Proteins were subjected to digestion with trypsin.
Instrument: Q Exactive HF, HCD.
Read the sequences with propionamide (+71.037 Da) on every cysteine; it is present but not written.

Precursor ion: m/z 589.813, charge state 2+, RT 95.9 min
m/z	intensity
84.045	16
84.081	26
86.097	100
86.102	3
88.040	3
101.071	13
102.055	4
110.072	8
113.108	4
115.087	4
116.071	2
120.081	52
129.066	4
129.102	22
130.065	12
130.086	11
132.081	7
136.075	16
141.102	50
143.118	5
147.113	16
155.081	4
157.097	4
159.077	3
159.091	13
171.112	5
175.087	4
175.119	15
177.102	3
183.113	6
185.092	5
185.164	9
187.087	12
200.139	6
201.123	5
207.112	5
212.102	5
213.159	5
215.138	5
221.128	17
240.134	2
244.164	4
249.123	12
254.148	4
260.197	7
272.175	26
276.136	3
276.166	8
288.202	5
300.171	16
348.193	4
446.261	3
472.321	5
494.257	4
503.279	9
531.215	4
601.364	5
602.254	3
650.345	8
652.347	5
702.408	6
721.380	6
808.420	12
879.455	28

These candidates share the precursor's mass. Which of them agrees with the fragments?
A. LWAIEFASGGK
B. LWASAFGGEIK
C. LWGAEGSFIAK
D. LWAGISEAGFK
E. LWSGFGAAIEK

Answer: B, LWASAFGGEIK.

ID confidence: 0.99
Fragment annotation: 84.05 immonium E-H2O; 84.08 immonium K-NH3; 86.10 immonium L/I; 102.06 immonium E; 120.08 immonium F; 129.10 y1-H2O; 130.09 y1-NH3; 147.11 y1; 159.08 int. AS; 159.09 immonium W; 260.20 y2; 272.18 a2; 276.14 int. AFG; 300.17 b2; 446.26 y4; 503.28 y5; 650.35 y6; 721.38 y7; 808.42 y8; 879.46 y9